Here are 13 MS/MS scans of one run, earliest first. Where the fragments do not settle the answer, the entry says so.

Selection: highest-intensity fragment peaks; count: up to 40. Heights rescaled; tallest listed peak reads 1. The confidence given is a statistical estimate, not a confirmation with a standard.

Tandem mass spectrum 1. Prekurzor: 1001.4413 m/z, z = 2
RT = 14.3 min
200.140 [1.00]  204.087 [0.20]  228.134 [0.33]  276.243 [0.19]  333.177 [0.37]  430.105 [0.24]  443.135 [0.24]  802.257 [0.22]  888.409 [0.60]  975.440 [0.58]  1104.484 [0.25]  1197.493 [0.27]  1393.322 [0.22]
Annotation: 333.177 [y(3)+ +GEK]; 888.409 [y(8)+]; 975.440 [y(9)+ +S]; 1104.484 [y(10)+ +E]; 228.134 [b(2)+ +NI]; 200.140 [a(2)+]
Peptide call: NIQNANNEESPNNTEGEK, good
Calculated mass: 2000.8672 Da
Bonds covered: 5 of 17
Measured neutral mass: 2000.868 Da
Cleavage: one end was not made by the enzyme
Stretches of unproven order: N1-I2, Q3-E8, P11-E15, G16-K18

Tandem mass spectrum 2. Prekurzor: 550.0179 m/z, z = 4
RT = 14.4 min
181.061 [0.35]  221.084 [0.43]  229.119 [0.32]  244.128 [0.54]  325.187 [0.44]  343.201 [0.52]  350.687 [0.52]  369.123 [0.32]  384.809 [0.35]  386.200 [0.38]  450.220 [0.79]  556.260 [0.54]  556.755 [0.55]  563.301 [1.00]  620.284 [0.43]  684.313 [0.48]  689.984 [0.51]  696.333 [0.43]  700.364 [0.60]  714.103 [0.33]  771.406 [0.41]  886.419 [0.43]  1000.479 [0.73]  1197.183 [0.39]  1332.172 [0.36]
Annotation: 450.220 [y(4)+]; 563.301 [y(5)+ +I]; 700.364 [y(6)+ +H]; 350.687 [y(6)++]; 771.406 [y(7)+ +A]; 386.200 [y(7)++]; 886.419 [y(8)+ +D]; 1000.479 [y(9)+ +N]; 229.119 [b(2)+ +ID]; 684.313 [b(18)+++]; 556.260 [y(10)-NH3++]; 620.284 [y(11)-NH3++]; 244.128 [DK internal]; 343.201 [DKV internal]
Peptide call: IDKVNQQDQQNDAHIESSK, good
Calculated mass: 2196.0407 Da
Bonds covered: 8 of 18
Measured neutral mass: 2196.042 Da
Cleavage: one end was not made by the enzyme
Stretches of unproven order: I1-D2, K3-Q10, E16-S18

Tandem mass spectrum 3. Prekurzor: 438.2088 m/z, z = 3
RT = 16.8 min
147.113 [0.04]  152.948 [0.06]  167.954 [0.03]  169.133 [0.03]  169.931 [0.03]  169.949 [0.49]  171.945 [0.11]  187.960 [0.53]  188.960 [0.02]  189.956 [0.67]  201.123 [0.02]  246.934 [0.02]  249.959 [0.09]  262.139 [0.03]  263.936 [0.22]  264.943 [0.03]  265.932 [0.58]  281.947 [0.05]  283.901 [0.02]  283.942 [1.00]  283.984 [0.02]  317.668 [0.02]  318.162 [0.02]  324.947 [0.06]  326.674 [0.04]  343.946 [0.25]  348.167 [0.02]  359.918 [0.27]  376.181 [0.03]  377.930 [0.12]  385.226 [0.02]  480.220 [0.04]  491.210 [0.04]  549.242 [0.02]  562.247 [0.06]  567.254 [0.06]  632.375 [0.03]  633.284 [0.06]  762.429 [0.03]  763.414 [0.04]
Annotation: 147.113 [y(1)+ +K]; 262.139 [y(2)+ +D]; 376.181 [y(3)+ +N]; 491.210 [y(4)+ +D]; 562.247 [y(5)+ +A]; 633.284 [y(6)+ +A]; 480.220 [b(4)+]; 567.254 [b(5)+ +S]; 348.167 [b(3)-H2O+]; 549.242 [b(5)-H2O+]; 201.123 [a(2)+]
Peptide call: DIHNSLAADNDK, good
Calculated mass: 1311.6055 Da
Bonds covered: 8 of 11
Measured neutral mass: 1311.605 Da
Cleavage: one end was not made by the enzyme
Stretches of unproven order: D1-N4

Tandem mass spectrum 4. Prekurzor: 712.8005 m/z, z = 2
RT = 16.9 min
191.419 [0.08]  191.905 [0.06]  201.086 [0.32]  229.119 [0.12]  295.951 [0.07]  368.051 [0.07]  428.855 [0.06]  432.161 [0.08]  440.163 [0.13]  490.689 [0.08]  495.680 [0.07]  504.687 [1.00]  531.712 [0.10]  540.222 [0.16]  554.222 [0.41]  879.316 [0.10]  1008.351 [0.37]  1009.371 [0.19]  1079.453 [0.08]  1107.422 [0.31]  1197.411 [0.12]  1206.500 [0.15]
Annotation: 879.316 [b(8)+]; 440.163 [b(8)++]; 1008.351 [b(9)+ +E]; 504.687 [b(9)++]; 1107.422 [b(10)+ +V]; 554.222 [b(10)++]; 1206.500 [b(11)+ +V]; 201.086 [y(2)-H2O+]; 495.680 [b(9)-H2O++]; 229.119 [EV internal]
Peptide call: SGSHDHEEEVVEA, fair
Measured neutral mass: 1423.586 Da

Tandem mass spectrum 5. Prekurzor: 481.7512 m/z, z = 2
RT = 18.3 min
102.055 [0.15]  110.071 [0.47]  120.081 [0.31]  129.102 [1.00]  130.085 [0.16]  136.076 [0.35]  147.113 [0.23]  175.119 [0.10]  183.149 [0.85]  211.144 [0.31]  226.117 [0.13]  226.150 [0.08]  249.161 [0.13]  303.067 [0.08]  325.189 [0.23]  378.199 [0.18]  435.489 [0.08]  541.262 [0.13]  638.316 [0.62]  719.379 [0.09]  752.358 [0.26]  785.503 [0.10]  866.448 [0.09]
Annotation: 147.113 [y(1)+ +K]; 378.199 [y(4)+ +GSS]; 541.262 [y(5)+ +Y]; 638.316 [y(6)+ +P]; 752.358 [y(7)+ +N]; 211.144 [b(2)+ +PL]; 325.189 [b(3)+ +N]; 129.102 [y(1)-H2O+]; 130.085 [y(1)-NH3+]; 183.149 [a(2)+]; 136.076 [immonium Y]
Peptide call: PLNPYGSSK, firm
Calculated mass: 961.4869 Da
Bonds covered: 5 of 8
Measured neutral mass: 961.488 Da
Cleavage: one end was not made by the enzyme
Stretches of unproven order: P1-L2, G6-S8

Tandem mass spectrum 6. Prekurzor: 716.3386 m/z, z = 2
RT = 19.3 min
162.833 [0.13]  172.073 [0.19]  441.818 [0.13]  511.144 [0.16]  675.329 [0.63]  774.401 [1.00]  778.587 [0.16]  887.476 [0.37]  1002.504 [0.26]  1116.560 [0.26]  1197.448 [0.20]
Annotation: 675.329 [y(6)+]; 774.401 [y(7)+ +V]; 887.476 [y(8)+ +I]; 1002.504 [y(9)+ +D]; 1116.560 [y(10)+ +N]
Peptide call: GSGNNDIVEENGVK, good
Calculated mass: 1430.6638 Da
Bonds covered: 5 of 13
Measured neutral mass: 1430.663 Da
Cleavage: one end was not made by the enzyme
Stretches of unproven order: G1-N4, E9-K14

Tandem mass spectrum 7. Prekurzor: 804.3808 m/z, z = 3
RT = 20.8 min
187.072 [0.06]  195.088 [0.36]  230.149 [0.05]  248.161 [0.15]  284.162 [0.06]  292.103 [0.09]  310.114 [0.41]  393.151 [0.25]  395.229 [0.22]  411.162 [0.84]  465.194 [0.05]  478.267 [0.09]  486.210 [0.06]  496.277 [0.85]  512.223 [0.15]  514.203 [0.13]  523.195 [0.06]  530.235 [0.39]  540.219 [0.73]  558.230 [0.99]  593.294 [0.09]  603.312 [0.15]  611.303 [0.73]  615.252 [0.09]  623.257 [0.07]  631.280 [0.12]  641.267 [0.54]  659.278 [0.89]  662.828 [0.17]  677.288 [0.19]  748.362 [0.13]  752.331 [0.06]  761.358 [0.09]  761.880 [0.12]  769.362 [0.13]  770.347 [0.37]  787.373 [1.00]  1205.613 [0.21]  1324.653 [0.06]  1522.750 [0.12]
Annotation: no assignments
Peptide call: unknown
Measured neutral mass: 2410.121 Da

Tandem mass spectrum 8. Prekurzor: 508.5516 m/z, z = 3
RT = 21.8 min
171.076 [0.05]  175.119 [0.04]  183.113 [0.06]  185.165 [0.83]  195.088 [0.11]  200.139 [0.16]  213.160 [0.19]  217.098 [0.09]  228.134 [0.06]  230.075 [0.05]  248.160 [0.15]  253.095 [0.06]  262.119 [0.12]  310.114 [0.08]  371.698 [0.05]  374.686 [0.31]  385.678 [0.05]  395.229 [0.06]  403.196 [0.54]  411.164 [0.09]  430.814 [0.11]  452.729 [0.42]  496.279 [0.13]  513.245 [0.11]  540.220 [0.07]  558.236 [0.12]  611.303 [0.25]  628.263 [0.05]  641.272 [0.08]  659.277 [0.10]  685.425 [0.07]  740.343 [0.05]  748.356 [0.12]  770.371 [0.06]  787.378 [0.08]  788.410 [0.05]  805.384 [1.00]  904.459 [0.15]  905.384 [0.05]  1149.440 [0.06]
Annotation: 513.245 [y(4)+]; 628.263 [y(5)+ +D]; 905.384 [y(7)+ +NY]; 1149.440 [y(9)+ +DE]; 262.119 [b(2)+ +FN]
Peptide call: FNIDENYDHNDK, good
Calculated mass: 1522.6325 Da
Bonds covered: 5 of 11
Measured neutral mass: 1522.633 Da
Cleavage: one end was not made by the enzyme
Stretches of unproven order: F1-N2, D4-E5, N6-Y7, H9-K12

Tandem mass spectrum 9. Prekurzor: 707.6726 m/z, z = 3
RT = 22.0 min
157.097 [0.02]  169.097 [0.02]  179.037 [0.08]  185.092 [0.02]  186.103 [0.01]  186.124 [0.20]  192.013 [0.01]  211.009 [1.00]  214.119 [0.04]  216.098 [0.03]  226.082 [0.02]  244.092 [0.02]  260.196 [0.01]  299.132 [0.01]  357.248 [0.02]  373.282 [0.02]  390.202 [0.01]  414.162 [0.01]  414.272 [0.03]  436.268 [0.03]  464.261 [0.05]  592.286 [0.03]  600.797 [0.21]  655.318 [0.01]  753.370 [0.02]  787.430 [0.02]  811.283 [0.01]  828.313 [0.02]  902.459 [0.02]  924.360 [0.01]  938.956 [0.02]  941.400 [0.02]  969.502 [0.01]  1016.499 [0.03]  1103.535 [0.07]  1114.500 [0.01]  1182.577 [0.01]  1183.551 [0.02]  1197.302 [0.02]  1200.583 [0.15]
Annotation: 390.202 [y(3)+ +NEK]; 969.502 [y(8)+]; 753.370 [y(13)++]; 938.956 [y(17)++]; 244.092 [b(2)+ +NE]; 226.082 [b(2)-H2O+]; 216.098 [a(2)+]
Peptide call: NEGSNINGEHVSEHILNEK as its M+1 isotope, tentative
Measured neutral mass: 2119.996 Da (M+1 peak)

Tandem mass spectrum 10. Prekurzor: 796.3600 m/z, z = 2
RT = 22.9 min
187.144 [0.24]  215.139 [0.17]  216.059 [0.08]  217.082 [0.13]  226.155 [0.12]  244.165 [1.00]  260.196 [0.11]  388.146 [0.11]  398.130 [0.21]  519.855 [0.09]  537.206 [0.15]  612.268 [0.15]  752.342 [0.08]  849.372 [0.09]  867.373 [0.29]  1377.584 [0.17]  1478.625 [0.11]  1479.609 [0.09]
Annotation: 244.165 [y(2)+ +PK]; 752.342 [y(6)+]; 867.373 [y(7)+ +D]; 1377.584 [y(12)+]; 1478.625 [y(13)+ +T]; 215.139 [b(2)+ +IT]; 612.268 [b(6)+]; 226.155 [y(2)-H2O+]; 849.372 [y(7)-H2O+]; 187.144 [a(2)+]; 398.130 [D(-h2o)DGQ internal]
Peptide call: ITD(-h2o)DGQIDETYDPK, speculative; alternatively ITDD(-h2o)GQIDETYDPK, speculative
These differ only in where the modification sits.
Measured neutral mass: 1590.705 Da

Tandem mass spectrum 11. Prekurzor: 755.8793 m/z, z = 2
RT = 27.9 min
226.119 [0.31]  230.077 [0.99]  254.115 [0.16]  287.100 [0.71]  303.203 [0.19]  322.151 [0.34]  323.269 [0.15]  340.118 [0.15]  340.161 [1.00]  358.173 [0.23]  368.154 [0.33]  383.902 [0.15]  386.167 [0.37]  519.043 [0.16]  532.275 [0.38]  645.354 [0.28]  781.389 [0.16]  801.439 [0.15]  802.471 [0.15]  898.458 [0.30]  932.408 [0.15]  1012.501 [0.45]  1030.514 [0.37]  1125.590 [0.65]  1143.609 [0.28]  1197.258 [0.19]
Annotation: 303.203 [y(3)+ +GVK]; 532.275 [y(5)+ +ND]; 645.354 [y(6)+ +I]; 801.439 [y(8)+ +GV]; 898.458 [y(9)+ +D(-h2o)]; 1012.501 [y(10)+ +N]; 1125.590 [y(11)+ +I]; 230.077 [b(2)+ +ND]; 287.100 [b(3)+ +G]; 386.167 [b(4)+ +V]; 368.154 [b(4)-H2O+]; 358.173 [a(4)+]; 254.115 [D(-h2o)GV internal]
Peptide call: NDGVIND(-h2o)GVINDGVK, good
Calculated mass: 1509.7423 Da
Bonds covered: 9 of 14
Measured neutral mass: 1509.744 Da
Stretches of unproven order: N1-D2, G8-V9, N11-D12, G13-K15

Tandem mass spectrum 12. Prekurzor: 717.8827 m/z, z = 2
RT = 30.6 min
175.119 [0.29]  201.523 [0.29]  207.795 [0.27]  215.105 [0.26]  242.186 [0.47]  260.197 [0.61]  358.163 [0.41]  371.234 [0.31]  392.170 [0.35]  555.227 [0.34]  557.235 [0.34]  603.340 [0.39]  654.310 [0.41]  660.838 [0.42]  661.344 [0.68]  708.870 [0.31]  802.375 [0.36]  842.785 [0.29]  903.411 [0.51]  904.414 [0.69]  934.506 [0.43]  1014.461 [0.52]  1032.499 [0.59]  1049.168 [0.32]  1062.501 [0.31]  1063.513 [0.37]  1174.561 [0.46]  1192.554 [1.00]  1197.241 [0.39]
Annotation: 260.197 [y(2)+ +IK]; 603.340 [y(5)+ +DDI]; 934.506 [y(8)+ +TMV]; 1192.554 [y(10)+ +EE]; 660.838 [y(11)++ +K]; 242.186 [b(2)+ +IK]; 371.234 [b(3)+ +E]; 1174.561 [b(10)+]; 708.870 [prec-NH3++]; 661.344 [y(11)++ isotope]
Peptide call: IKEETMVDDIIK as its M+1 isotope, firm
Calculated mass: 1432.7483 Da
Bonds covered: 6 of 11
Measured neutral mass: 1433.751 Da (M+1 peak)
Stretches of unproven order: T5-V7, D8-I10, I11-K12

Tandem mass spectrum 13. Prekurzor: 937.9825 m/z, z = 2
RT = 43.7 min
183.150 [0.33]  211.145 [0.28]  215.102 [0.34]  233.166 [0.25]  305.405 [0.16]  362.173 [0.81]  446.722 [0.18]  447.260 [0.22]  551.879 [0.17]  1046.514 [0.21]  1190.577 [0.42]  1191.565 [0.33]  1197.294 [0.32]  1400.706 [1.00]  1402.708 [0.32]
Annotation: 1046.514 [y(9)+]; 1190.577 [y(11)+ +SG]; 1400.706 [y(13)+ +PI]; 215.102 [b(2)+ +VD]; 362.173 [b(3)+ +F]; 183.150 [IP-CO internal]; 211.145 [IP internal]
Peptide call: VDFIPISGFEGD(-h2o)NLIEK, speculative; alternatively VDFIPISGFE(-h2o)GDNLIEK, speculative; alternatively VDFIPISGFEGDNLIE(-h2o)K, speculative
These differ only in where the modification sits.
Measured neutral mass: 1873.950 Da

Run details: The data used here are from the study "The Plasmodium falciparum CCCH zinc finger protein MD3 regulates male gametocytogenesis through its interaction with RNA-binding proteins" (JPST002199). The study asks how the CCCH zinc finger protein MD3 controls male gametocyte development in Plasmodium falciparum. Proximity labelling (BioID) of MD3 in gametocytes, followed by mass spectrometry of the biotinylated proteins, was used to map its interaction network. The sample: organism: Plasmodium falciparum. Proteolytic enzyme: trypsin. For these spectra the fragmentation method was HCD.